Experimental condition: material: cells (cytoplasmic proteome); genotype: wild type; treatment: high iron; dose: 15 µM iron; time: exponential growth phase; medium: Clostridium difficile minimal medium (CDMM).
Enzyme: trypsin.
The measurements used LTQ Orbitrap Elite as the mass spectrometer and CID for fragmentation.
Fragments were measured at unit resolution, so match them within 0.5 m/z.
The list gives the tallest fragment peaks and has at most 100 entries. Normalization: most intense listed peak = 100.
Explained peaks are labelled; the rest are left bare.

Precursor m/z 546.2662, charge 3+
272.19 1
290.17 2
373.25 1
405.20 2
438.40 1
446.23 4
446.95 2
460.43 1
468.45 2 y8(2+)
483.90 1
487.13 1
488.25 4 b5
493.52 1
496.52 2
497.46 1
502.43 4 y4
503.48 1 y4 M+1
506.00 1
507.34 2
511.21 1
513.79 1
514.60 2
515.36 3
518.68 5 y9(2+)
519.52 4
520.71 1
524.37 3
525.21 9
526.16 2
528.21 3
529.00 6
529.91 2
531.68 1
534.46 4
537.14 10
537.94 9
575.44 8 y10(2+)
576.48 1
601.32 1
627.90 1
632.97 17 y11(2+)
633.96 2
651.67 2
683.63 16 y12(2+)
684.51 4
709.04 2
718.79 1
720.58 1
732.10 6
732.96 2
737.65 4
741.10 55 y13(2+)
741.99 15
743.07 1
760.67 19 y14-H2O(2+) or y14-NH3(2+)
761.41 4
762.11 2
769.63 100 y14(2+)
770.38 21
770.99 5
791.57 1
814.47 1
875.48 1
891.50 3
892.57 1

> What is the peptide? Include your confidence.
VGDTDITGM(+15.99)NDLNKK
Match probability: 0.99

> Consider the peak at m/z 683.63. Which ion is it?
m/z 683.63: y12(2+), the last 12 residues (TDITGMNDLNKK), charge 2+.

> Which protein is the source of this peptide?
Serine protease, HrtA family (degQ, A0AAX3GZH4), residues 318 to 332.

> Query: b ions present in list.
b5.

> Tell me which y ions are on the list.
y4, y8, y9, y10, y11, y12, y13 and y14.